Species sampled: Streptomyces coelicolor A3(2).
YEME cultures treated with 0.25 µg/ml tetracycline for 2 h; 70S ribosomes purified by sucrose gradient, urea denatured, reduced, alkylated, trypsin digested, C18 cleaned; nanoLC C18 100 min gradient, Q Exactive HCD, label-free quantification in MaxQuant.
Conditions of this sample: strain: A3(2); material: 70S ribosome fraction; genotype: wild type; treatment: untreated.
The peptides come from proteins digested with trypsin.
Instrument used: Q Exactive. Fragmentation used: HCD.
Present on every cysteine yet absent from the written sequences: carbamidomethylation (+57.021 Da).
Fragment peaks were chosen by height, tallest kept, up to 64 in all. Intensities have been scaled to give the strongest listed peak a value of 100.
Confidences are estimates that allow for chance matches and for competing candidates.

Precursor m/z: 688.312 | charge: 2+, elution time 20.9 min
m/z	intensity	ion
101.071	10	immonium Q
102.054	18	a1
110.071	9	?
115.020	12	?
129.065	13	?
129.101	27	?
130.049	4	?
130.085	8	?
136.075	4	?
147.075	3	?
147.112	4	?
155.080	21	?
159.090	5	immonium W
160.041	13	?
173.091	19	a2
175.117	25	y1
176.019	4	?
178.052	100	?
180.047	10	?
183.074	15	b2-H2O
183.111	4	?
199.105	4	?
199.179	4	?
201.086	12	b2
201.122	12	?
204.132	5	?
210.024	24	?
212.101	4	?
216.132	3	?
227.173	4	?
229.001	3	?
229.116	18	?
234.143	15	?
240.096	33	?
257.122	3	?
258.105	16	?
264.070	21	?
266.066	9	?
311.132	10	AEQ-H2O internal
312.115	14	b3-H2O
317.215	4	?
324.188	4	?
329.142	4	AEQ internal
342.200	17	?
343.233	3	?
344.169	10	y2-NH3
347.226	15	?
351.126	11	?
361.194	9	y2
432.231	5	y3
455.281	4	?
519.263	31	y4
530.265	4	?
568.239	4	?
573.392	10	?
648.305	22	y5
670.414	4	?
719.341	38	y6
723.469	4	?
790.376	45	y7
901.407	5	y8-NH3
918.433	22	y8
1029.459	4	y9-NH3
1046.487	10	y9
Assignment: EAEQQAAESAWR (99%)
PTMs: none; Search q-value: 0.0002; Protein match: Ribonuclease 3 (rnc, Q9ZBQ7); Protein positions: 237-248; Organism: Streptomyces coelicolor; Residues the ladder does not order: E1-A2